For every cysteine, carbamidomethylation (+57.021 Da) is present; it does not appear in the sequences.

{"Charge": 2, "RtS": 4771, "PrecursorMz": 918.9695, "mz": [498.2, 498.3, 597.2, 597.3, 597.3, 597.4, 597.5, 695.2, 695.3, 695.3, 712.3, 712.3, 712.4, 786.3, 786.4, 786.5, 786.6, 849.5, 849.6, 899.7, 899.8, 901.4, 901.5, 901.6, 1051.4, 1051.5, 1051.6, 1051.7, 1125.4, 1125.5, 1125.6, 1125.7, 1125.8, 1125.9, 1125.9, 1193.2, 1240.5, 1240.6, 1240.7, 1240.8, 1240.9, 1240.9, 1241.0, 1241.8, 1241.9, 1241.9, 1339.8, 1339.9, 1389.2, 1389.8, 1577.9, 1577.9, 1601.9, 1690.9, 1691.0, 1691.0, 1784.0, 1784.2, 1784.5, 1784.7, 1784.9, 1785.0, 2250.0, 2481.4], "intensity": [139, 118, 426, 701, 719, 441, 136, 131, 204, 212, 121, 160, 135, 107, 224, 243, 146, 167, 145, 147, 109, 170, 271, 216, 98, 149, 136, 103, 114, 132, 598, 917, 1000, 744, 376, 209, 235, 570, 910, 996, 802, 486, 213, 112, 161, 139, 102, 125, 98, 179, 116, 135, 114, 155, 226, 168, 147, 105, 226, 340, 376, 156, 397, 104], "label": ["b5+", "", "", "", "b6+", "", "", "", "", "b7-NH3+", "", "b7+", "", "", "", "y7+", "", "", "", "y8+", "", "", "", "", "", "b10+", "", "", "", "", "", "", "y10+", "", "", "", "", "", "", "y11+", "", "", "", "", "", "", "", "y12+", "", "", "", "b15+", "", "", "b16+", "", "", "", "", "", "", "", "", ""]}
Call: [-17.0265]-QTNGNVDPEIANEIVIK [probable, 90%]
Modifications: cyclisation to pyroglutamate on the N-terminus
Chemical formula: C79H129N21O29
Matched intensity: 24%
Bond coverage: 7 of 16
Source protein: Aspartyl/glutamyl-tRNA(Asn/Gln) amidotransferase subunit B (gatB, P61345)
Position in protein: 457-473
Precursor neutral mass: 1835.924 Da
Residues the ladder does not order: Q1-N5, P8-E9, A11-V15

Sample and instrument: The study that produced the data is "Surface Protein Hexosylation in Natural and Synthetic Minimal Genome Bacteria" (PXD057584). Species in the dataset: Mycoplasmoides genitalium G37 and Mycoplasma mycoides subsp. capri str. GM12. Experimental condition: strain: JCVI-Syn3A; material: membrane-enriched cell fraction; genotype: synthetic minimal genome; medium: SP4 medium with 3 mg/mL maltose; time: stationary phase; extract: trypsin/Lys-C digest, C18 cleanup. Protease used: trypsin. Source instrument: LTQ Orbitrap Velos Pro. MS2 resolution: low (0.5 m/z tolerance).